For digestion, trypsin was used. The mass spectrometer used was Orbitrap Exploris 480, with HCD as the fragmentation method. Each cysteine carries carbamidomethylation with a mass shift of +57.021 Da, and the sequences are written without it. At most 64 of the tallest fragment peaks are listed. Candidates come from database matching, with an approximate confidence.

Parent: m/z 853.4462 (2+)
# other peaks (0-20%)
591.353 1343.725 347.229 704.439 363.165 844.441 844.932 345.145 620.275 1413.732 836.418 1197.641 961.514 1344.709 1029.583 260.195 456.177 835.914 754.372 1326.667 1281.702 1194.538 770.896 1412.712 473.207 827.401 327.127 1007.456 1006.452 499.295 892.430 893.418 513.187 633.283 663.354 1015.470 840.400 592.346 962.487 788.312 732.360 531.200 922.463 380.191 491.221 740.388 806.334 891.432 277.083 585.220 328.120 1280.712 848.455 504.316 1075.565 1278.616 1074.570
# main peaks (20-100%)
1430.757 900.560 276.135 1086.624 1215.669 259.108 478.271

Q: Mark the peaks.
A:
y2 +LK: 260.20
y3 +S: 347.23
y4 +M: 478.27
y5 +L: 591.35
y6 +L: 704.44
y8 +PV: 900.56
y10 +GE: 1086.62
y11 +E: 1215.67
y12 +Q: 1343.73
y13 +S: 1430.76
b2 +FQ: 276.14
b3 +S: 363.17
b4 +Q: 491.22
b5 +E: 620.28
b7 +GE: 806.33
y12-H2O++: 663.35
y13-NH3: 1413.73
b2-NH3: 259.11
b7-H2O: 788.31
precursor-H2O++: 844.44
precursor-NH3++: 844.93

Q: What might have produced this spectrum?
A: FQSQEGEPVLLMSLK (confident)

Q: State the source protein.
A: SNF2/helicase domain protein (MXAN_2859, Q1D8F3), residues 897 to 911.

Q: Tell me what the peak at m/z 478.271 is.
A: m/z 478.271 corresponds to y4, i.e. the last 4 residues (MSLK), charge 1+.

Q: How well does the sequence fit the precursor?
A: Expected m/z 853.4451; deviation +1.3 ppm.

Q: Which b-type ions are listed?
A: b2, b3, b4, b5 and b7.